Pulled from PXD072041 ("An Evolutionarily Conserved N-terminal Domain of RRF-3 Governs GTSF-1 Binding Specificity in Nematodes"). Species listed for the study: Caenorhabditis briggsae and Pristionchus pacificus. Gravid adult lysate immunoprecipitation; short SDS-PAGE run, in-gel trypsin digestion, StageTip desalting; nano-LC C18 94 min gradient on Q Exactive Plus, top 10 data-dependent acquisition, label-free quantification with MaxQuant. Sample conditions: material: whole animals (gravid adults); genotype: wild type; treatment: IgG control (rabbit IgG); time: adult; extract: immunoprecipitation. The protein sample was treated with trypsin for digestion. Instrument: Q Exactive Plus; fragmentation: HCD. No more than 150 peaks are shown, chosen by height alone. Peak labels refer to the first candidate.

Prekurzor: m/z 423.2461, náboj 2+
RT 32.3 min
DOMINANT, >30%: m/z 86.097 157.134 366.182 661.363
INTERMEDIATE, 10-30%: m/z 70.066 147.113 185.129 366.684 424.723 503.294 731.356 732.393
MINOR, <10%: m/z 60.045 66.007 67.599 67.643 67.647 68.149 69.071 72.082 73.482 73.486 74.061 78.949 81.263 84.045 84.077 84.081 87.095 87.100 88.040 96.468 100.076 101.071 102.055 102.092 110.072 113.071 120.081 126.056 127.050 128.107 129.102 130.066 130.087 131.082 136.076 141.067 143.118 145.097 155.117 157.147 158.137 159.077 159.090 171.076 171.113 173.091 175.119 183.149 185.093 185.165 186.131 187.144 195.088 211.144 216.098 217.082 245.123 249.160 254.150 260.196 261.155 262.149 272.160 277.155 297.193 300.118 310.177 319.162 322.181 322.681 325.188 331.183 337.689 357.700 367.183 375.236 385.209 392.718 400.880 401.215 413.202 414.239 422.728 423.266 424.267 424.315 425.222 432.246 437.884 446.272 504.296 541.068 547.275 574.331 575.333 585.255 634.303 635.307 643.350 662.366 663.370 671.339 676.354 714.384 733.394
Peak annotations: 60.045 Imm-S; 86.097 Imm-L/I; 87.100 Imm-L/I M+1; 131.082 int AS-CO; 141.067 int AS-H2O; 157.134 a2; 158.137 a2 M+1; 159.077 int AS; 175.119 y1; 185.129 b2; 186.131 b2 M+1; 216.098 int SAG; 245.123 y2-NH3; 254.150 b3-H2O; 262.149 y2; 272.160 b3; 322.181 y7-H2O++; 322.681 y7-H2O++ M+1; 325.188 b4-H2O; 331.183 y7++; 357.700 y8-H2O++; 375.236 y3; 414.239 p-H2O++; 446.272 y4; 503.294 y5; 504.296 y5 M+1; 574.331 y6; 575.333 y6 M+1; 643.350 y7-H2O; 661.363 y7; 662.366 y7 M+1; 663.370 y7 M+2; 714.384 y8-H2O; 732.393 y8; 733.394 y8 M+1
Top candidate: LASAGALSR - secure
Molecular formula: C35H64N12O12; Calculated mass: 844.4767 Da; Precursor mass error: +1.2 ppm; Matched intensity: 55%; Backbone bonds with an ion: 8 of 8; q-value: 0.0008; From protein: Gcn-1 (WBGene00092102, A0A2A6BR36); Protein's organism: Pristionchus pacificus; Residues whose order the peaks leave open: none